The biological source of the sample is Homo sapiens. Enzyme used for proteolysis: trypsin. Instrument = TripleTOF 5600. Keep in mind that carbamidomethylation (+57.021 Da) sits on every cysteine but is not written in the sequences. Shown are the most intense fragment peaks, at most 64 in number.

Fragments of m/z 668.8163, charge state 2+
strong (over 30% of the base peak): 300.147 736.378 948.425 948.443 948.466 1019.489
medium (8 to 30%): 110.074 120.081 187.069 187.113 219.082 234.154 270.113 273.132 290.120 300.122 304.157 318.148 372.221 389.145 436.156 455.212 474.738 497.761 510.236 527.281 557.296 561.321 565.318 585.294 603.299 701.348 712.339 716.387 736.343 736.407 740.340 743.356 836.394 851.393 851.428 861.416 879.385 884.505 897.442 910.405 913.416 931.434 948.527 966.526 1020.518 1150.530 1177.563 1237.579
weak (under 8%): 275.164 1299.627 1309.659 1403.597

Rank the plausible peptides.
1. VSMAPDGNGGLYR: 0.99

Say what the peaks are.
int. SMA (290.120); b(3) (318.148); y(9)++ (474.738); y(5) (565.318); y(7) (736.378); y(8) (851.393); y(9)-NH3 (931.434); y(9) (948.443); y(10) (1019.489); y(11) (1150.530); y(12) (1237.579)